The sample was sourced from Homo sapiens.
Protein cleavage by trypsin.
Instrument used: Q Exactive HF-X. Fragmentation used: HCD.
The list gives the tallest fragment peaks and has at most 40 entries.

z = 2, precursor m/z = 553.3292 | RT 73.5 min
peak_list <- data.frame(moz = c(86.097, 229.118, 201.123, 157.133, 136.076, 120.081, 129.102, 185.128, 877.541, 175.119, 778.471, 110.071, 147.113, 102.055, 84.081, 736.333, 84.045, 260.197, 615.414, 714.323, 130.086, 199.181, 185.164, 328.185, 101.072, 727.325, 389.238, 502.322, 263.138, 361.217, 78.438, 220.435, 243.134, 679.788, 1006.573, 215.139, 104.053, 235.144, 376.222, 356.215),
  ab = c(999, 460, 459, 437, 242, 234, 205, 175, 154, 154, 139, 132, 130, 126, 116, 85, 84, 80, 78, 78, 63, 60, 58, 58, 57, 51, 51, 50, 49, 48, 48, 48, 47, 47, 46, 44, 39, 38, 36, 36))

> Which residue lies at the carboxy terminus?
Lysine, written K.

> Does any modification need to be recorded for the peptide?
No modifications to list.

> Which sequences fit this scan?
VEVYLLELK
Match confidence: very high, 99%

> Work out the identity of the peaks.
147.113 y1+
260.197 y2+
389.238 y3+
502.322 y4+
615.414 y5+
778.471 y6+
877.541 y7+
1006.573 y8+
229.118 b2+
328.185 b3+
129.102 y1-H2O+
130.086 y1-NH3+
201.123 a2+
215.139 int LE-CO
235.144 int VY-CO
243.134 int LE
263.138 int VY
356.215 int LLE
376.222 int VYL
84.045 E-H2O immonium
84.081 K-NH3 immonium
86.097 L/I immonium
102.055 E immonium
136.076 Y immonium

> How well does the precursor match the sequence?
From the calculated m/z, 553.3288, an error of +0.7 ppm follows.

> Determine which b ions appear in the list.
b2 and b3.